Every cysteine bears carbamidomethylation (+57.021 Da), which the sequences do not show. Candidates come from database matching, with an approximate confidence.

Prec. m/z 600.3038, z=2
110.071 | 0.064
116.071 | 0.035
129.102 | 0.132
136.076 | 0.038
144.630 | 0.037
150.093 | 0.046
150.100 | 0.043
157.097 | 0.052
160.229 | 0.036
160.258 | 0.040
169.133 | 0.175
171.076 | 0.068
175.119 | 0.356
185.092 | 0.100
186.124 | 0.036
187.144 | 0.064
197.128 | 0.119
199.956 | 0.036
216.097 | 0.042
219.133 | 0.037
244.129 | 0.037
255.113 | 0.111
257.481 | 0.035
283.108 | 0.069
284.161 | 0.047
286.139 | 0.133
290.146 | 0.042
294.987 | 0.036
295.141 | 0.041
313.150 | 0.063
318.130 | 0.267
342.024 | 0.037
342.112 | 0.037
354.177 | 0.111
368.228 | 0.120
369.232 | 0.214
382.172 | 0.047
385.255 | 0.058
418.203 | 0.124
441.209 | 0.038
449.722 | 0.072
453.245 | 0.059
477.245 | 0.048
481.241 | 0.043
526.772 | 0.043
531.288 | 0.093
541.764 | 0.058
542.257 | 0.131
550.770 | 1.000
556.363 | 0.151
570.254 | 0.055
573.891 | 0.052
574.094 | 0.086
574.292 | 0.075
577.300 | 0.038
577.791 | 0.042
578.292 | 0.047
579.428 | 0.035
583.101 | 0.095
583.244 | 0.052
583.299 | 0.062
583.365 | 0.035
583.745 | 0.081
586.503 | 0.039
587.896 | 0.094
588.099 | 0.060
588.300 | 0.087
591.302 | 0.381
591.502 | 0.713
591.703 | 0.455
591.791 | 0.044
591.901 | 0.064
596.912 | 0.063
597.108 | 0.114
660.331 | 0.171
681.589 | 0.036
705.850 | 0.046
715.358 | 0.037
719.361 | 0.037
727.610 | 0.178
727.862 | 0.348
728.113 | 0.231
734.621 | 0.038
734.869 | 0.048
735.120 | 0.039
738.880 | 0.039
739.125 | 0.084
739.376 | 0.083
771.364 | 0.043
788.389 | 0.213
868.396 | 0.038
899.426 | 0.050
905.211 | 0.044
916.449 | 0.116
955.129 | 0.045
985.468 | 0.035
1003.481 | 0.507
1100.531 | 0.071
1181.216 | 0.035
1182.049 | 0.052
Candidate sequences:
#1 VPSQQEIQDR, confident
Mods: none
Elemental formula: C49H82N16O19
Theoretical neutral mass: 1198.5942 Da
Error: -1.0 ppm
Share of listed intensity explained: 39%
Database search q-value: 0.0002
Protein: 5-methyltetrahydropteroyltriglutamate--homocysteine S-methyltransferase (A0A0F7SQW7)
Protein positions: 712-721
Taxon: Phaffia rhodozyma
Measured neutral mass: 1198.593 Da
Explained peaks:
175.12 → y1
290.15 → y2
418.20 → y3
531.29 → y4
660.33 → y5
788.39 → y6
916.45 → y7
1003.48 → y8
1100.53 → y9
550.77 → y9^2+
197.13 → b2
284.16 → b3
771.36 → y6-NH3
899.43 → y7-NH3
449.72 → y7-H2O^2+
985.47 → y8-H2O
541.76 → y9-H2O^2+
542.26 → y9-NH3^2+
169.13 → a2
591.30 → p-H2O^2+
591.79 → p-NH3^2+
295.14 → internal PSQ-H2O
313.15 → internal PSQ
441.21 → internal PSQQ
570.25 → internal PSQQE

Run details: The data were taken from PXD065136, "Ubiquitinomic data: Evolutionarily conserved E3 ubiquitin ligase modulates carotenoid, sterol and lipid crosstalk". Organism: Phaffia rhodozyma. The sample: strain: CBS 6938; genotype: wild type; material: cells; time: 12 h culture; extract: K-ε-GG ubiquitin remnant peptide enrichment. For digestion, trypsin was used. Instrument = Q Exactive HF-X; fragmentation = HCD.